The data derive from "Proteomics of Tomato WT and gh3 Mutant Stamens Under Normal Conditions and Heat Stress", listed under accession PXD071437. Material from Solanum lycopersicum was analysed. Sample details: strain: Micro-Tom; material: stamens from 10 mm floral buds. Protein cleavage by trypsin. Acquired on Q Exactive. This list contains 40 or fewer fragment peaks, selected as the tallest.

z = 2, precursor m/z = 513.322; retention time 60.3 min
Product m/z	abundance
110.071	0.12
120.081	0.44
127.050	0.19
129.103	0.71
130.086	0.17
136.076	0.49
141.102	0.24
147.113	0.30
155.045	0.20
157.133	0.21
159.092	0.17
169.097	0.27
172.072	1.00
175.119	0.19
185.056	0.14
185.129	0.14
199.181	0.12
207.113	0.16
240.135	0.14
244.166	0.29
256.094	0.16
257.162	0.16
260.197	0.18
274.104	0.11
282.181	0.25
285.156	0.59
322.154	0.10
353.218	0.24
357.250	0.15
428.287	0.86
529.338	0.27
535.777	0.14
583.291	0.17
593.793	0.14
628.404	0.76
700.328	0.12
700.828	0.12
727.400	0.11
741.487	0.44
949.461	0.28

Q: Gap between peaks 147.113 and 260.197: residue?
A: The two peaks differ by 113.084; this matches leucine or isoleucine (L/I), residue mass 113.084.

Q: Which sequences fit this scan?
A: {"GNLIVTPAIK": "99%"}

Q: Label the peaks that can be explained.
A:
129.103,y1-H2O
130.086,y1-NH3
141.102,int. PA-CO
147.113,y1
155.045,b2-NH3
157.133,int. AI-CO
169.097,int. PA
172.072,b2
185.129,int. AI
257.162,a3
260.197,y2
282.181,int. PAI
285.156,b3
428.287,y4
529.338,y5
628.404,y6
741.487,y7

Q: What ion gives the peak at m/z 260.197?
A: m/z 260.197 represents y2, namely the last 2 residues (IK), charge 1+.

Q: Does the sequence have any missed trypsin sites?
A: There are none.

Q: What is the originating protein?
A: Branched-chain-amino-acid aminotransferase (LOC101245812, A0A3Q7FD04), residues 310 to 319.

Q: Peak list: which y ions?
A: y1, y2, y4, y5, y6 and y7.